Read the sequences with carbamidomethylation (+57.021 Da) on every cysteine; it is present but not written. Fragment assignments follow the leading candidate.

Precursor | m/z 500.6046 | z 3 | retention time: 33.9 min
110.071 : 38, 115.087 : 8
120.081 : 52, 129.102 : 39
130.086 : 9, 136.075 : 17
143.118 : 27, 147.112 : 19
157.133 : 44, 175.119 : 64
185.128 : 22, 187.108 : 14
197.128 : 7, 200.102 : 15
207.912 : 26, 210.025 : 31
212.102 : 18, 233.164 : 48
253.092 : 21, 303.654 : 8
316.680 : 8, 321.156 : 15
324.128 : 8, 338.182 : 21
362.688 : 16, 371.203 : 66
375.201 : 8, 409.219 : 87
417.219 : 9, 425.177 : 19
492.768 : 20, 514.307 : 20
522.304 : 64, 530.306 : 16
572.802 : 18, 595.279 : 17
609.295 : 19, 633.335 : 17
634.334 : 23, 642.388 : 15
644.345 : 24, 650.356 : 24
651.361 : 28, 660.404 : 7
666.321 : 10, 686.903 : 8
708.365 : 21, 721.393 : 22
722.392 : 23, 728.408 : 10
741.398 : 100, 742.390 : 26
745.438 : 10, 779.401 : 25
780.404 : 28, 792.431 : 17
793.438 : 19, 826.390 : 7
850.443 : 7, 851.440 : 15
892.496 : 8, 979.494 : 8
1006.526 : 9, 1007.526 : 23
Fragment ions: 175.119 (y1 +R); 338.182 (y2 +Y); 409.219 (y3 +A); 522.304 (y4 +I); 650.356 (y5 +Q); 721.393 (y6 +A); 792.431 (y7 +A); 1006.526 (y9 +DV); 185.128 (b2 +LA); 609.295 (b6); 708.365 (b7 +V); 779.401 (b8 +A); 850.443 (b9 +A); 321.156 (y2-NH3); 633.335 (y5-NH3); 572.802 (b12-H2O^2); 157.133 (a2); 324.128 (int(AHD)); 425.177 (int(TAHD)); 110.071 (H immonium); 136.075 (Y immonium)
Best candidate: LATAHDVAAQIAYR
Confidence: confident, 99%
Competing matches: none
PTMs: none
Precursor error: +1.8 ppm
Intensity explained: 39%
Backbone bonds with an ion: 10 of 13
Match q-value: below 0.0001
Measured neutral mass: 1498.792 Da

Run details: Sample organism: Burkholderia sp. H5.7(2011). Recorded for this sample: strain: SRS-46; genome: SAMN08567954; material: cells; treatment: untreated (no uranium); dose: 0 µM uranium; time: 1 day; medium: 4 M medium with 0.04% yeast extract. The proteins had been digested by trypsin. The experiment used Q Exactive as its mass spectrometer.